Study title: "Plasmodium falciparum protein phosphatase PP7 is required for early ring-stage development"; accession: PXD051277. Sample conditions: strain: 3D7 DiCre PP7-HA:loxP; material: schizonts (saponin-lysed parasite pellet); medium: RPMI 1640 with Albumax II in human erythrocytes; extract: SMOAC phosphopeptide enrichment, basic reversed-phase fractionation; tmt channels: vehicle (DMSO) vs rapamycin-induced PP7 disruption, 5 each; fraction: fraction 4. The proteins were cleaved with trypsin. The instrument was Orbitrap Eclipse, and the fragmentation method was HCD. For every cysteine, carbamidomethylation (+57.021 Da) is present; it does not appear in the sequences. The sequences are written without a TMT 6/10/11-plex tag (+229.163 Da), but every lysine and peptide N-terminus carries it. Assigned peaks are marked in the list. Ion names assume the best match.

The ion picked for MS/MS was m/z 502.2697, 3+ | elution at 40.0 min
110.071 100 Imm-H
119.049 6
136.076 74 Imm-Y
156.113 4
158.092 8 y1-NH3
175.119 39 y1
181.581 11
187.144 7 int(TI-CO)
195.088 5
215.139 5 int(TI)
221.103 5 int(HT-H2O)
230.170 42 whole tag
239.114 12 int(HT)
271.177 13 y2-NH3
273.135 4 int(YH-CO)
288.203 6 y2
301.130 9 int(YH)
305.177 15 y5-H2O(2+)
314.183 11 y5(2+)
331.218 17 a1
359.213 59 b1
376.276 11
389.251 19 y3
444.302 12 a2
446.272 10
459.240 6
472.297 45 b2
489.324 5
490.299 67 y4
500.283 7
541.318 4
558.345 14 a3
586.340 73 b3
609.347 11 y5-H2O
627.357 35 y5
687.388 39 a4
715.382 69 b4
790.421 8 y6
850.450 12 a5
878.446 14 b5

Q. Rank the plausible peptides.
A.
#1 ELNEYHTTIR - 0.99

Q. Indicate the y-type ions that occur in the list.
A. y1, y2, y3, y4, y5 and y6.

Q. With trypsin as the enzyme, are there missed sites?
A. Missed sites: 0.

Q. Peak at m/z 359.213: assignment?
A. Identity of m/z 359.213: b1 - the first residue (E), charge 1+.